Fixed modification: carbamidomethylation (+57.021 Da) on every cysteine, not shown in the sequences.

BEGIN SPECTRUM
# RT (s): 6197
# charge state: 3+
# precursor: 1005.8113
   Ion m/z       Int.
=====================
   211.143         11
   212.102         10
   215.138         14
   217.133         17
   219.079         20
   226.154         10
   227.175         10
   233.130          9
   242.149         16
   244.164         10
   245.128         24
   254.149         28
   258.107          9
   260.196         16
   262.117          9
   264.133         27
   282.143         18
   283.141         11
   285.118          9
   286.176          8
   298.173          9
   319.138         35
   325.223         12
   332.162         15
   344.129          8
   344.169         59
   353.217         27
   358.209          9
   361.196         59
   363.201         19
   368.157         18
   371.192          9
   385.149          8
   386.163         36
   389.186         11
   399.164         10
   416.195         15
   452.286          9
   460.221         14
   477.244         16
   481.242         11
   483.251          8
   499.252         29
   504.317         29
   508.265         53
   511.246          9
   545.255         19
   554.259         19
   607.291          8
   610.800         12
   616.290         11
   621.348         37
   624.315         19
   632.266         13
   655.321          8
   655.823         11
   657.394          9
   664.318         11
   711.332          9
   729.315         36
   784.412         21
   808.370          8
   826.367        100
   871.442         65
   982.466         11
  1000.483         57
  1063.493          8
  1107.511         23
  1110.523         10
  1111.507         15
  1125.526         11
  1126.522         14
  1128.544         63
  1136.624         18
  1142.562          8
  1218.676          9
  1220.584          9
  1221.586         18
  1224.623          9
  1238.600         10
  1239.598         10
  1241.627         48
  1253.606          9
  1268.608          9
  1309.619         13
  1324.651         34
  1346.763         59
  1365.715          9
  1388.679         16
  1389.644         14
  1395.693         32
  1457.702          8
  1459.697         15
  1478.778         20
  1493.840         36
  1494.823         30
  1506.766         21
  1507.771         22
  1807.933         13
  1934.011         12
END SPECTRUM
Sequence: GFNPPPANFSDPTTIAM[+15.9949]LQESYLFWR (high)
Modified residues: oxidation on M17; Monoisotopic mass: 3014.4273 Da; Matched intensity: 38%; Backbone bonds with an ion: 11 of 25; Protein match: Putative Cytochrome c (NITMOv2_0739, A0A0K2G8B3); Residues: 164-189; Precursor neutral mass: 3014.412 Da; Order taken from the database: G1-N3, P5-I15, A16-M17, W25-R26
Fragment assignments: y2 361.20 | y3 508.27 | y4 621.35 | y5 784.41 | y6 871.44 | y7 1000.48 | y8 1128.54 | y9 1241.63 | y11 1459.70 | b3 319.14 | b4 416.20 | y2-NH3 344.17 | y7-H2O 982.47 | y8-H2O 1110.52 | y8-NH3 1111.51 | y11-CH4SO 1395.69 | y15-CH4SO 1807.93 | b4-NH3 399.16 | internal-PAN 283.14 | internal-TIA 286.18 | internal-IAM[+15.9949] 332.16 | internal-PPPA 363.20 | internal-LQE 371.19 | internal-M[+15.9949]LQ 389.19 | internal-AM[+15.9949]LQ 460.22 | internal-PPPAN 477.24 | internal-PPPANF 624.32 | internal-PANFSD 632.27

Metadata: The sample was taken from Nitrospira moscoviensis. Recorded for this sample: run type: fraction series; strain: M-1; genome: NZ_CP011801.1; material: cells; medium: NOB mineral salts medium with nitrite; setting: membrane bioreactor, steady state; extract: soluble protein fraction, high pH reversed-phase fractionated; fraction: high pH fraction 8. The protein sample was treated with trypsin for digestion. The spectra were recorded on Q Exactive.